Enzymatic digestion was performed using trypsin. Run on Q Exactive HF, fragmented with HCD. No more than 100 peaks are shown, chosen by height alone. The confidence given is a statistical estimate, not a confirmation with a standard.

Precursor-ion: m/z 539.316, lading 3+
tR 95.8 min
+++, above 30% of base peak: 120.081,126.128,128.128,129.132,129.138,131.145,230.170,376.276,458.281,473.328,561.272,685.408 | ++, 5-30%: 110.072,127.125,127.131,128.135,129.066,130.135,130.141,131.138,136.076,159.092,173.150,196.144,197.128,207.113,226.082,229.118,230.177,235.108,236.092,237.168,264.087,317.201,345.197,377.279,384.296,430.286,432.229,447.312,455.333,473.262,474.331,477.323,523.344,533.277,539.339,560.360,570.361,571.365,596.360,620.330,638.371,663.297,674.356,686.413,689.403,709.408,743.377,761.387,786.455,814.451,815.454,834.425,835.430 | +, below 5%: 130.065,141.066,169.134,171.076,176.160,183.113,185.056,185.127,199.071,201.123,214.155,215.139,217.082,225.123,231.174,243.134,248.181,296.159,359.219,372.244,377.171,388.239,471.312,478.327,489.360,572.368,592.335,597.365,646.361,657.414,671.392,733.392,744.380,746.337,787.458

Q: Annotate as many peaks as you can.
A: 376.276 [y1]; 473.328 [y2]; 237.168 [y2 2+]; 560.360 [y3]; 689.403 [y4]; 345.197 [b1]; 458.281 [b2]; 571.365 [b3]; 685.408 [b4]; 814.451 [b5]; 671.392 [y4-H2O]; 317.201 [a1]; 430.286 [a2]; 657.414 [a4]; 786.455 [a5]; 230.170 [whole tag]; 126.128 [reporter ion]; 127.125 [reporter ion]; 127.131 [reporter ion]; 128.128 [reporter ion]; 128.135 [reporter ion]; 129.132 [reporter ion]; 129.138 [reporter ion]; 130.135 [reporter ion]; 130.141 [reporter ion]; 131.138 [reporter ion]; 131.145 [reporter ion]; 231.174 [whole tag M+1]; 377.279 [y1 M+1]; 474.331 [y2 M+1]; 572.368 [b3 M+1]; 686.413 [b4 M+1]; 787.458 [a5 M+1]; 815.454 [b5 M+1]

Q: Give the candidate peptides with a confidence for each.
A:
1. (tmt)-DLLNELESPK(tmt) 0.99

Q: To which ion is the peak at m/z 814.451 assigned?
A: Identity of m/z 814.451: b5 - the first 5 residues (DLLNE), charge 1+.